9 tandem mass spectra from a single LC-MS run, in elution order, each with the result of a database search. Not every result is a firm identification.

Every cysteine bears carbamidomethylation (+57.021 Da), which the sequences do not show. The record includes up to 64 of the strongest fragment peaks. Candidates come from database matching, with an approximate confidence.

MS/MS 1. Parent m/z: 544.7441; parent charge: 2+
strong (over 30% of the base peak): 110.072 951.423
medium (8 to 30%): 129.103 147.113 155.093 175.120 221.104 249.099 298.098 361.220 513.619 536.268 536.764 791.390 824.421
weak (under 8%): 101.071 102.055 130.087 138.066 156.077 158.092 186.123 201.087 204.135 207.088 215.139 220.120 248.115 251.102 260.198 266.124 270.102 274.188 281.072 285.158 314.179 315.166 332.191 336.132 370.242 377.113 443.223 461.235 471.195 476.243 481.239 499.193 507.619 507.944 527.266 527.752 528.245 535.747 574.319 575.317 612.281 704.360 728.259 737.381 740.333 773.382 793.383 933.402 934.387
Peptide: HCSQ[+0.9840]VDSVR, probability 99%
Formula: C42H69N15O17S
Calculated monoisotopic mass: 1087.4717 Da
Matched intensity: 50%
From protein: Src substrate cortactin (CTTN, Q14247)
Order taken from the database: none
Labelled peaks: 175.120 is y1 +R; 274.188 is y2 +V; 361.220 is y3 +S; 476.243 is y4 +D; 575.317 is y5 +V; 704.360 is y6 +Q[+0.9840]; 791.390 is y7 +S; 951.423 is y8 +C; 298.098 is b2 +HC; 158.092 is y1-NH3; 773.382 is y7-H2O; 270.102 is a2; 377.113 is int. CSQ[+0.9840]; 110.072 is imm(H)

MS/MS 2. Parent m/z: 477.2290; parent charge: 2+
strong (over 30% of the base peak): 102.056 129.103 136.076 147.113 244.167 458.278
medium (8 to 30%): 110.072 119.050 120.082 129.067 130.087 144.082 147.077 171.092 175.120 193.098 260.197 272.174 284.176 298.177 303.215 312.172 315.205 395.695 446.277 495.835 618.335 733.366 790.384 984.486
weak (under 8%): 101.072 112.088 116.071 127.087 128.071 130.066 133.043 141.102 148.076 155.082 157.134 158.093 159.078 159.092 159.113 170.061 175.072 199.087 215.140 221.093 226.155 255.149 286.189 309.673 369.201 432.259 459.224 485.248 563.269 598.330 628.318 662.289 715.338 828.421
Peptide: YGDWERK, probability 99%
Formula: C43H60N12O13
Calculated monoisotopic mass: 952.4403 Da
Matched intensity: 45%
From protein: Succinate dehydrogenase assembly factor 4, mitochondrial (SDHAF4, Q5VUM1)
Order taken from the database: none
Labelled peaks: 147.113 is y1 +K; 303.215 is y2 +R; 432.259 is y3 +E; 618.335 is y4 +W; 309.673 is y4^2; 733.366 is y5 +D; 790.384 is y6 +G; 395.695 is y6^2; 221.093 is b2 +YG; 129.103 is y1-H2O; 130.087 is y1-NH3; 286.189 is y2-NH3; 193.098 is a2; 102.056 is imm(E); 112.088 is imm(R-NH3); 136.076 is imm(Y); 159.092 is imm(W)

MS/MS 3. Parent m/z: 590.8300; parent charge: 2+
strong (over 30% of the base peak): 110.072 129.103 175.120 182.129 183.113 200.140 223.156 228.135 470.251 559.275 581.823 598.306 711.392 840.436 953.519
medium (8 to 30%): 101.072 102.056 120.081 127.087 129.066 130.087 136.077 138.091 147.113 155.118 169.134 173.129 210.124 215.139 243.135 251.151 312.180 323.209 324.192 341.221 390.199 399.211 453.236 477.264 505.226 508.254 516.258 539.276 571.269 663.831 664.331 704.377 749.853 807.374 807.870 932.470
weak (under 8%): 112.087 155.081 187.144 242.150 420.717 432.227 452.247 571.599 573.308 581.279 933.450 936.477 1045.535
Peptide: QVLQ[+0.9840]LQASHR, probability 90%
Formula: C50H85N17O16
Calculated monoisotopic mass: 1179.6360 Da
Matched intensity: 50%
From protein: Ribosome-binding protein 1 (RRBP1, Q9P2E9)
Order taken from the database: Q1-V2, Q4-L5
Labelled peaks: 175.120 is y1 +R; 312.180 is y2 +H; 399.211 is y3 +S; 470.251 is y4 +A; 598.306 is y5 +Q; 840.436 is y7 +Q[+0.9840]L; 420.717 is y7^2; 953.519 is y8 +L; 477.264 is y8^2; 228.135 is b2 +QV; 341.221 is b3 +L; 581.279 is y5-NH3; 210.124 is b2-H2O; 323.209 is b3-H2O; 324.192 is b3-NH3; 452.247 is b4-H2O; 453.236 is b4-NH3; 101.072 is a1; 200.140 is a2; 581.823 is parent-H2O^2; 215.139 is int. LQ[+0.9840]-CO; 242.150 is int. LQ; 243.135 is int. LQ[+0.9840]; 110.072 is imm(H); 112.087 is imm(R-NH3)

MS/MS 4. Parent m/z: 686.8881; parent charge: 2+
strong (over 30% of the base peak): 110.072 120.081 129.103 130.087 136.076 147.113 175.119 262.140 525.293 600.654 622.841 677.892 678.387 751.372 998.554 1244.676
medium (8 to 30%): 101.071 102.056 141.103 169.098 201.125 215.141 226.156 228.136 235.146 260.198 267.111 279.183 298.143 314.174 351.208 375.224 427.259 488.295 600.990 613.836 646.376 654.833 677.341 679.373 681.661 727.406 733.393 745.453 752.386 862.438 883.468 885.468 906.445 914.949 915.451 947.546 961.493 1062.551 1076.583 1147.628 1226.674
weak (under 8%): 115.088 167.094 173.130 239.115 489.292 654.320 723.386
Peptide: KPAETTVGTLLDK, probability 99%
Formula: C60H105N15O21
Calculated monoisotopic mass: 1371.7609 Da
Matched intensity: 43%
From protein: Matrix-remodeling-associated protein 5 (MXRA5, Q9NR99)
Order taken from the database: G8-T9
Labelled peaks: 147.113 is y1 +K; 262.140 is y2 +D; 375.224 is y3 +L; 646.376 is y6 +GTL; 745.453 is y7 +V; 947.546 is y9 +TT; 1076.583 is y10 +E; 1147.628 is y11 +A; 1244.676 is y12 +P; 622.841 is y12^2; 226.156 is b2 +KP; 727.406 is b7; 885.468 is b9 +GT; 998.554 is b10 +L; 1226.674 is b12 +LD; 613.836 is b12^2; 129.103 is y1-H2O; 130.087 is y1-NH3; 279.183 is b3-H2O; 677.892 is parent-H2O^2; 298.143 is int. PAE; 102.056 is imm(E)

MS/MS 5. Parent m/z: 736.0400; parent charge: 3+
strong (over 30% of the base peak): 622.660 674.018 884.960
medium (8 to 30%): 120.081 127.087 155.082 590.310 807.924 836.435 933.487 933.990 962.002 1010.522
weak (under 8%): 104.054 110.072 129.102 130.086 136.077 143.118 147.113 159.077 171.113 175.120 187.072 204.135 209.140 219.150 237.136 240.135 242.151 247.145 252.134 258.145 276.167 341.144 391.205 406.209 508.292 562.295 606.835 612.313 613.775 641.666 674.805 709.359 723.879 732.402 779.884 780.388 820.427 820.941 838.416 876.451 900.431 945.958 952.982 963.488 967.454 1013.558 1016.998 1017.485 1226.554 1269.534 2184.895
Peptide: GEPGPPGPAGERGPIGPAGPPGER, probability 90%
Formula: C95H148N30O31
Calculated monoisotopic mass: 2205.0927 Da
Matched intensity: 45%
From protein: Collectin-12 (COLEC12, Q5KU26)
Order taken from the database: G1-E2, P8-A9, G10-A18, G19-E23
Labelled peaks: 175.120 is y1 +R; 612.313 is y6; 723.879 is y15^2; 807.924 is y17^2 +PA; 836.435 is y18^2 +G; 884.960 is y19^2 +P; 933.487 is y20^2 +P; 962.002 is y21^2 +G; 641.666 is y21^3; 1010.522 is y22^2 +P; 674.018 is y22^3; 187.072 is b2 +GE; 341.144 is b4 +PG; 876.451 is y19-NH3^2; 159.077 is a2; 252.134 is int. PGP; 406.209 is int. PGPPG; 933.990 is y20^2 13C

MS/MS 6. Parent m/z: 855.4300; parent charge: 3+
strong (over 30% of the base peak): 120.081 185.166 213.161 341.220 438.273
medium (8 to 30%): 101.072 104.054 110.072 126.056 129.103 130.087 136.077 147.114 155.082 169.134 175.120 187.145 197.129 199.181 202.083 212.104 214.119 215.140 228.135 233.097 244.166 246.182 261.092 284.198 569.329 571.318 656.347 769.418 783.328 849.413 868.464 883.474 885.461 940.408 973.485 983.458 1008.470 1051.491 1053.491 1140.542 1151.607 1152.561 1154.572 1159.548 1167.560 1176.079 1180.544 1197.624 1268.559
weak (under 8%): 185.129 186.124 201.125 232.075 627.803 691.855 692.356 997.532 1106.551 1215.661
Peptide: LVACAQSGHEVTLSNLNLSMPPPK as its M+1 isotope, probability 90%
Formula: C110H183N31O35S2
Calculated monoisotopic mass: 2562.2934 Da
Matched intensity: 58%
From protein: Epidermal growth factor receptor substrate 15-like 1 (EPS15L1, Q9UBC2)
Order taken from the database: L1-V2, C4-E10, T12-L13, S14-L16, N17-L18, S19-M20
Labelled peaks: 147.114 is y1 +K; 244.166 is y2 +P; 341.220 is y3 +P; 438.273 is y4 +P; 656.347 is y6 +SM; 883.474 is y8 +NL; 1197.624 is y11 +SNL; 1176.079 is y22^2; 213.161 is b2 +LV; 284.198 is b3 +A; 1053.491 is b10; 1152.561 is b11 +V; 129.103 is y1-H2O; 130.087 is y1-NH3; 1167.560 is y22-NH3^2; 185.166 is a2; 187.145 is int. TL-CO; 197.129 is int. TL-H2O; 201.125 is int. VT; 202.083 is int. SN; 215.140 is int. TL; 228.135 is int. NL; 232.075 is int. AC; 101.072 is imm(Q); 104.054 is imm(M); 110.072 is imm(H)

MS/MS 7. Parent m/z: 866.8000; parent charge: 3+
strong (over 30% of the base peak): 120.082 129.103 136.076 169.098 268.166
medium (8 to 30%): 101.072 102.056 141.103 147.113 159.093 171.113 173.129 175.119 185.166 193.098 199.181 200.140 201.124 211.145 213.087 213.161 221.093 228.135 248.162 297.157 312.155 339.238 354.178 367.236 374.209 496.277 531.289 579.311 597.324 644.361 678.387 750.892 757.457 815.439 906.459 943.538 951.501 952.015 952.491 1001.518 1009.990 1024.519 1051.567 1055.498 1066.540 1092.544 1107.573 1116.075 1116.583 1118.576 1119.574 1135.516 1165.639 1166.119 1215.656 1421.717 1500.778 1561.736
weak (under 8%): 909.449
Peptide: PAVVETVTTAKPQQIQALMDEVTK as its M+1 isotope, probability 90%
Formula: C113H193N29O38S
Calculated monoisotopic mass: 2596.3782 Da
Matched intensity: 48%
From protein: Methionine--tRNA ligase, cytoplasmic (MARS1, P56192)
Order taken from the database: P1-A2, T8-K11, P12-Q16, A17-V22
Labelled peaks: 147.113 is y1 +K; 248.162 is y2 +T; 906.459 is y8; 1500.778 is y13; 750.892 is y13^2; 951.501 is y17^2; 1051.567 is y19^2 +TV; 1116.075 is y20^2 +E; 1165.639 is y21^2 +V; 169.098 is b2 +PA; 268.166 is b3 +V; 367.236 is b4 +V; 496.277 is b5 +E; 597.324 is b6 +T; 129.103 is y1-H2O; 1107.573 is y20-NH3^2; 579.311 is b6-H2O; 678.387 is b7-H2O; 141.103 is a2; 339.238 is a4; 354.178 is int. PQQ; 101.072 is imm(Q); 102.056 is imm(E); 1116.583 is y20^2 13C

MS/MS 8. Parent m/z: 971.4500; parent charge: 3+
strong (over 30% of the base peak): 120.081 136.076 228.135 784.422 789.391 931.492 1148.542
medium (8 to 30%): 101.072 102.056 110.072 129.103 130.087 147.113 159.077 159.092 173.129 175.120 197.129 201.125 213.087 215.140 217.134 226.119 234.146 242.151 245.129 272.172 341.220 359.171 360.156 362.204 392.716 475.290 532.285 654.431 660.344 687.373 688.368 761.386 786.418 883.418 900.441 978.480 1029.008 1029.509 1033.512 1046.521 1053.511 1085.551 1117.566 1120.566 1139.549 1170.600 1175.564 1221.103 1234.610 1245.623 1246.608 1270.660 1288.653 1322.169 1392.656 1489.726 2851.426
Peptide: RDLFGAEPFDPFNCGAADFPPDIQSK as its M+1 isotope, probability 80%; else RDLFGAEPFDPFN[+0.9840]CGAADFPPDIQSK, probability 10%
From protein: PTB domain-containing engulfment adapter protein 1 (GULP1, Q9UBP9)
Labelled peaks for the first candidate: 147.113 is y1 +K; 234.146 is y2 +S; 362.204 is y3 +Q; 475.290 is y4 +I; 687.373 is y6 +PD; 784.422 is y7 +P; 392.716 is y7^2; 931.492 is y8 +F; 1046.521 is y9 +D; 1117.566 is y10 +A; 1245.623 is y12 +GA; 532.285 is b4; 660.344 is b6 +GA; 789.391 is b7 +E; 1033.512 is b9 +PF; 1148.542 is b10 +D; 1392.656 is b12 +PF; 129.103 is y1-H2O; 130.087 is y1-NH3; 213.087 is int. DP; 217.134 is int. PF-CO; 242.151 is int. IQ; 245.129 is int. PF; 359.171 is int. PFN; 360.156 is int. PFD; 101.072 is imm(Q); 102.056 is imm(E); 120.081 is imm(F)

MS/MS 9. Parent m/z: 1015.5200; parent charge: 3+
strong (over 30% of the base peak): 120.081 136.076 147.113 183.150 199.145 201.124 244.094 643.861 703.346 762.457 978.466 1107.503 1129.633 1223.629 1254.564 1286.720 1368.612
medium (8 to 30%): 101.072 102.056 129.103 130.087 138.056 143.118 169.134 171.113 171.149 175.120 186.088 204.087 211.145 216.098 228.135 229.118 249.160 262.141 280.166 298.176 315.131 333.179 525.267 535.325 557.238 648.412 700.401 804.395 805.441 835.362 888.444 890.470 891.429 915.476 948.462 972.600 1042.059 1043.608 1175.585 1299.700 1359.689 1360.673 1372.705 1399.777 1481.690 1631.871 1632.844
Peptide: VAGPPILNPIANEIYLNFESSTPCLADK as its M+1 isotope, probability 90%
Formula: C137H215N33O43S
Calculated monoisotopic mass: 3042.5372 Da
Matched intensity: 61%
From protein: Cation-independent mannose-6-phosphate receptor (IGF2R, P11717)
Order taken from the database: V1-A2, P4-I6, P9-I10, A11-E13, P23-L25
Labelled peaks: 147.113 is y1 +K; 262.141 is y2 +D; 333.179 is y3 +A; 703.346 is y6 +PCL; 804.395 is y7 +T; 891.429 is y8 +S; 978.466 is y9 +S; 1107.503 is y10 +E; 1254.564 is y11 +F; 1368.612 is y12 +N; 1481.690 is y13 +L; 171.113 is b2 +VA; 228.135 is b3 +G; 535.325 is b6 +PPI; 648.412 is b7 +L; 762.457 is b8 +N; 972.600 is b10 +PI; 1286.720 is b13 +ANE; 1399.777 is b14 +I; 129.103 is y1-H2O; 130.087 is y1-NH3; 143.118 is a2; 183.150 is int. PI-CO; 186.088 is int. AN; 211.145 is int. PI; 216.098 is int. NE-CO; 244.094 is int. NE; 315.131 is int. ANE; 525.267 is int. PIANE; 557.238 is int. PCLAD; 102.056 is imm(E); 120.081 is imm(F); 136.076 is imm(Y)

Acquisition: Taxon: Homo sapiens. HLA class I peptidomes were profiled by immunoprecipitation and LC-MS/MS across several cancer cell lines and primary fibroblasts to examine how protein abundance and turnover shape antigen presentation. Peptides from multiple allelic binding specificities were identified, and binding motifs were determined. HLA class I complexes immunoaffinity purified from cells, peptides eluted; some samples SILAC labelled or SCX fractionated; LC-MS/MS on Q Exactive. Sample conditions: material: cells; extract: HLA class I bound peptides (immunoprecipitation); fraction: SCX fraction 2. Method used for fragmentation: HCD.